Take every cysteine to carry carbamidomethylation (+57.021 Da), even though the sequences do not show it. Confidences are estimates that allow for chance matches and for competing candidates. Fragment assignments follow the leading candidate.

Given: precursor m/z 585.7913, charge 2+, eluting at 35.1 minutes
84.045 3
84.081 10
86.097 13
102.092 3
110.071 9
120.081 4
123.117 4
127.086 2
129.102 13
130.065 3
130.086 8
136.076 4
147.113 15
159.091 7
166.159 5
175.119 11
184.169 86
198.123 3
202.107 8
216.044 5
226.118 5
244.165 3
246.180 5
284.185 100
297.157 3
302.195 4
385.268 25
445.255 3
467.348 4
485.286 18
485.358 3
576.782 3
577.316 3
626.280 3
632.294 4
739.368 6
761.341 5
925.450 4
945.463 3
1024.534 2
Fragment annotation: {"y1": 175.119, "y5": 632.294, "y6": 761.341, "y8": 945.463, "b2": 226.118, "b3": 297.157, "a1": 127.086, "a2": 198.123, "prec-H2O^2+": 576.782, "imm E-H2O": 84.045, "imm L/I": 86.097}
Match: (+26.02)-QAALEEEQAR (possible, 40%) / anything else (possible, 60%)

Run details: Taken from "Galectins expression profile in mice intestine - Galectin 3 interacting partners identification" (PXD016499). The biological source of the sample is Mus musculus. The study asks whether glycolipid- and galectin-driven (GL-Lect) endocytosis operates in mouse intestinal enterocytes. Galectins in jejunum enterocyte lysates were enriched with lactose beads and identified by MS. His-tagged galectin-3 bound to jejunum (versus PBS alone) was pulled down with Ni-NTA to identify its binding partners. Recorded for this sample: strain: C57BL/6; material: jejunum enterocytes. Proteins were subjected to digestion with trypsin. Fragmentation was carried out by HCD.